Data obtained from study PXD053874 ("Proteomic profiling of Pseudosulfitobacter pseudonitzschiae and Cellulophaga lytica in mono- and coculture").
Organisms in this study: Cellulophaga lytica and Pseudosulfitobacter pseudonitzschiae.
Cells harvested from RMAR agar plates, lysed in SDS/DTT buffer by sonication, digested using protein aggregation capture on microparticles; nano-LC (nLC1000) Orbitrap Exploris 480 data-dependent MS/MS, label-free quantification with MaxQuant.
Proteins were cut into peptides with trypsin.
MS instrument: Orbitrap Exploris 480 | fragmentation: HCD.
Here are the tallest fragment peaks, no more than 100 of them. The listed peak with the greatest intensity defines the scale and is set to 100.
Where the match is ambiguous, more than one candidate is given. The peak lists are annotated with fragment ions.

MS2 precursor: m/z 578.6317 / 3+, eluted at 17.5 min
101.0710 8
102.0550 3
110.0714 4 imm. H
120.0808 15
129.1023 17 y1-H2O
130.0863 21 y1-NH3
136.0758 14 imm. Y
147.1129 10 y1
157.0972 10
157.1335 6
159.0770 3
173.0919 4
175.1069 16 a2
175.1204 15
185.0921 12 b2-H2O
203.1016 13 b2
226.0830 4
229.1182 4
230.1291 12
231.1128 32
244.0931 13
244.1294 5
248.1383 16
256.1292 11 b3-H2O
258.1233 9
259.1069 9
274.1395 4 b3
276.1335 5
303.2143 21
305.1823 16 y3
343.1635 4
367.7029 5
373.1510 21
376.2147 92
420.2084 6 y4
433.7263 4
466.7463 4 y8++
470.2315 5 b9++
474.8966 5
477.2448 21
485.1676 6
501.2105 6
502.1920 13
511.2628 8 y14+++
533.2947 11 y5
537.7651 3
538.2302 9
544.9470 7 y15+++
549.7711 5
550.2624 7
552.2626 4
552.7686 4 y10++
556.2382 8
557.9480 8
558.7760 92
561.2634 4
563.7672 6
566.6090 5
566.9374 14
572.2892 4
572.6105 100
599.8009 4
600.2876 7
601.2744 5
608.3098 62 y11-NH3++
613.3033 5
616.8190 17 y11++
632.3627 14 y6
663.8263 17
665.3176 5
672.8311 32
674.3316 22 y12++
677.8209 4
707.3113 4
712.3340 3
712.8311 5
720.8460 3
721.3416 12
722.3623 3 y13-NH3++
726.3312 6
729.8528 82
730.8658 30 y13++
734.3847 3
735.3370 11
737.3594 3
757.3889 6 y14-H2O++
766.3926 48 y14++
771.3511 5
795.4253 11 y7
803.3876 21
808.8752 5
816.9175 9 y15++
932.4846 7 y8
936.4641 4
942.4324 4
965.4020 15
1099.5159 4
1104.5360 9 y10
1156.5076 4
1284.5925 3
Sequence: TTAIDKGDHYVLN[+0.9840]GTK (0.99)
Formula: C75H120N20O27
Theoretical neutral mass: 1732.8632 Da
Error: +5.8 ppm
Intensity explained: 32%
Bonds covered: 13 of 15
Protein match: Cyclohex-1-ene-1-carbonyl-CoA dehydrogenase (Celly_2036, F0RDU7)
Residues: 139-154
Species: Cellulophaga lytica